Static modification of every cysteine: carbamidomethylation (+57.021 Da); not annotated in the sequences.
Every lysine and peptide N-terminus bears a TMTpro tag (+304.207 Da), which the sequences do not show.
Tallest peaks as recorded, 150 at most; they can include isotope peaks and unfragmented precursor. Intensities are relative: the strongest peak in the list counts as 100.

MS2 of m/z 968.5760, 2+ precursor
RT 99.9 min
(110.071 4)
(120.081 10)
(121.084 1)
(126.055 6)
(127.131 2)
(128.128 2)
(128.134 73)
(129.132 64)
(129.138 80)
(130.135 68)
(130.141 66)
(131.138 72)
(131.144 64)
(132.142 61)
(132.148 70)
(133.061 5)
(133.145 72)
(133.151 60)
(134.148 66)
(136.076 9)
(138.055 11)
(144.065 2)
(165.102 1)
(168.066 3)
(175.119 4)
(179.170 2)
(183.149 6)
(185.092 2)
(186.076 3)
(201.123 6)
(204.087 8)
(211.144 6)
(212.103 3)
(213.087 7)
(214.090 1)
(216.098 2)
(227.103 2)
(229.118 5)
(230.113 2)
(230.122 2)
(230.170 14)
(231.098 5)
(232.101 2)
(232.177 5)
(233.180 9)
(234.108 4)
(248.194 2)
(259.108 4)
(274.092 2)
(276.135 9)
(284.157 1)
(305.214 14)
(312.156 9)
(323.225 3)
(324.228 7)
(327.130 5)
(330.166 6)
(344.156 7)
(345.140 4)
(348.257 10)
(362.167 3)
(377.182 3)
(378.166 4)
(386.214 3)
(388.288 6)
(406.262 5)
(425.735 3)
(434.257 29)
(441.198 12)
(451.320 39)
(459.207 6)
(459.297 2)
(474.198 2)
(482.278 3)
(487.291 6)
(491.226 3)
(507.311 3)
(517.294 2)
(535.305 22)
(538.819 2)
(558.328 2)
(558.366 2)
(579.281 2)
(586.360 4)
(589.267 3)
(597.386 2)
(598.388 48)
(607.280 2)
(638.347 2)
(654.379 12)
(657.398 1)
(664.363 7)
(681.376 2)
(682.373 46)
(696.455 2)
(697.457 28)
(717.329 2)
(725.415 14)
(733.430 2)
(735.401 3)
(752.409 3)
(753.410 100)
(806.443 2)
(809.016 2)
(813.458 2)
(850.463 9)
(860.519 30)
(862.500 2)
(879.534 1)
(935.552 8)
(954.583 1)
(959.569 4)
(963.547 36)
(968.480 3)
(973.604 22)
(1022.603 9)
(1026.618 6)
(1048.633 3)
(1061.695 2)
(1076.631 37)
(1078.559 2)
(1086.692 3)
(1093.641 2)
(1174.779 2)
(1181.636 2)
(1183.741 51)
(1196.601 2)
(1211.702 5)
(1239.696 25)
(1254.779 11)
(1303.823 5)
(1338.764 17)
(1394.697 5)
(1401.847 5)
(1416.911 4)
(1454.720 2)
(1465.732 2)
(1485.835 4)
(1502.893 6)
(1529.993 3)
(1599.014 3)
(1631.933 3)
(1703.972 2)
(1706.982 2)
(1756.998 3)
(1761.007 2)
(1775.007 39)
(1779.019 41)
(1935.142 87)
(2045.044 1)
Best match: ETFAPILYVFK
Match confidence: almost certain, 99%
Mods: only the fixed ones
Monoisotopic mass: 1935.1367 Da
Precursor error: +0.4 ppm
Share of listed intensity explained: 75%
Bond coverage: 10 of 10
Source protein: Alpha-aminoadipic semialdehyde dehydrogenase (Aldh7a1, Q64057)
Species: Rattus norvegicus
Measured neutral mass: 1935.137 Da
Residues whose order the peaks leave open: none
Peaks accounted for: 451.320 y(1), 598.388 y(2), 697.457 y(3), 860.519 y(4), 973.604 y(5), 1086.692 y(6), 1183.741 y(7), 1254.779 y(8), 1401.847 y(9), 1502.893 y(10), 434.257 b(1), 535.305 b(2), 682.373 b(3), 753.410 b(4), 850.463 b(5), 963.547 b(6), 1076.631 b(7), 1239.696 b(8), 1338.764 b(9), 1485.835 b(10), 517.294 b(2)-18, 664.363 b(3)-18, 735.401 b(4)-18, 406.262 a(1), 507.311 a(2), 654.379 a(3), 725.415 a(4), 935.552 a(6), 1048.633 a(7), 1211.702 a(8), 959.569 prec-18^2+, 183.149 internal-PI-28, 211.144 internal-PI, 324.228 internal-PIL, 487.291 internal-PILY, 586.360 internal-PILYV, 733.430 internal-PILYVF, 120.081 imm(F), 136.076 imm(Y), 305.214 whole tag, 127.131 tag reporter, 128.128 tag reporter, 128.134 tag reporter, 129.132 tag reporter, 129.138 tag reporter, 130.135 tag reporter, 130.141 tag reporter, 131.138 tag reporter, 131.144 tag reporter, 132.142 tag reporter, 132.148 tag reporter, 133.145 tag reporter, 133.151 tag reporter, 134.148 tag reporter, 121.084 imm(F) isotope

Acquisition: The sample comes from Rattus norvegicus. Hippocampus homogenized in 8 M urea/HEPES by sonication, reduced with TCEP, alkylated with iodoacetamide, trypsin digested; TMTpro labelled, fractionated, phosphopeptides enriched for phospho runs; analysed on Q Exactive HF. Recorded for this sample: material: hippocampus; time: aged (70 weeks old at start); tmt mix: ethanol gavage and water gavage rats; fraction: 22. Peptides were produced with trypsin as the protease. Which instrument? Q Exactive HF.